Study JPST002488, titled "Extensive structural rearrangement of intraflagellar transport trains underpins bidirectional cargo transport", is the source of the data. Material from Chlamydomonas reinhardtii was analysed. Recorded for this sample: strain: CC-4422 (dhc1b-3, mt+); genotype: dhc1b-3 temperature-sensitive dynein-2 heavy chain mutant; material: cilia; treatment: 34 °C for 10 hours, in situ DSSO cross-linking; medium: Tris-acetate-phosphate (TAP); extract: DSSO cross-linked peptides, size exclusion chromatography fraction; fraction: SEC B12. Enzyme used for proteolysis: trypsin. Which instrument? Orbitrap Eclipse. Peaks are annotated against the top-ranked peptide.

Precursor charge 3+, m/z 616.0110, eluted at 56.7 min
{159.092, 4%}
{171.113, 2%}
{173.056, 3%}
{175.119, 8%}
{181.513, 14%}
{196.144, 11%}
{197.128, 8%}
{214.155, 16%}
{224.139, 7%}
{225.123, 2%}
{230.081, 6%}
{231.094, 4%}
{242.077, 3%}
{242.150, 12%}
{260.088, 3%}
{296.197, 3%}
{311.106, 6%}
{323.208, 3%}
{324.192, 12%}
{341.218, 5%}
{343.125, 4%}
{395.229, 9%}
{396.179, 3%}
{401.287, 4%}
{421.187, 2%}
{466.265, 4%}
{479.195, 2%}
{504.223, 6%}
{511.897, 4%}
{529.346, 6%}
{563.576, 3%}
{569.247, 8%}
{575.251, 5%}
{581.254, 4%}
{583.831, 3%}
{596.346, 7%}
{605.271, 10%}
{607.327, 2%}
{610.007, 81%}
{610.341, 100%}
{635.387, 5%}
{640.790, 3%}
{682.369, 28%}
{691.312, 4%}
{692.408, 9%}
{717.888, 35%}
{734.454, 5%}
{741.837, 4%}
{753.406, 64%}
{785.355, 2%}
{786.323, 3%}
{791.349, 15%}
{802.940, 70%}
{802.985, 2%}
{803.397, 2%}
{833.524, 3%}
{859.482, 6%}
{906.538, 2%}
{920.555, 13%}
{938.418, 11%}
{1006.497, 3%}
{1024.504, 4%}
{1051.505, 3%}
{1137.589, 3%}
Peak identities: 175.119 (y1 +R); 401.287 (y3 +IL); 529.346 (y4 +Q); 692.408 (y5 +Y); 906.538 (y7 +TL); 596.346 (y9^2 +RE); 682.369 (y11^2 +GD); 717.888 (y12^2 +A); 753.406 (y13^2 +A); 802.940 (y14^2 +V); 859.482 (y15^2 +L); 242.150 (b2 +QL); 341.218 (b3 +V); 224.139 (b2-18); 225.123 (b2-17); 323.208 (b3-18); 324.192 (b3-17); 395.229 (b4-17); 466.265 (b5-17); 1024.504 (b10-17); 1137.589 (b11-17); 214.155 (a2); 610.007 (p-18^3); 171.113 (int(VA)); 173.056 (int(GD)); 610.341 (p-18^3+i)
Top hit: QLVAAGDRETLYQILR
Confidence: firm, 99%
Formula: C81H136N24O25
Calculated mass: 1845.0108 Da
Intensity explained: 72%
Backbone bonds with an ion: 11 of 15
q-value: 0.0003
Source protein: Intraflagellar transport protein 81 (IFT81, Q68RJ5)
Protein positions: 86-101
Protein's organism: Chlamydomonas reinhardtii
Order not fixed by the main ion series: G6-D7, R8-E9, T10-L11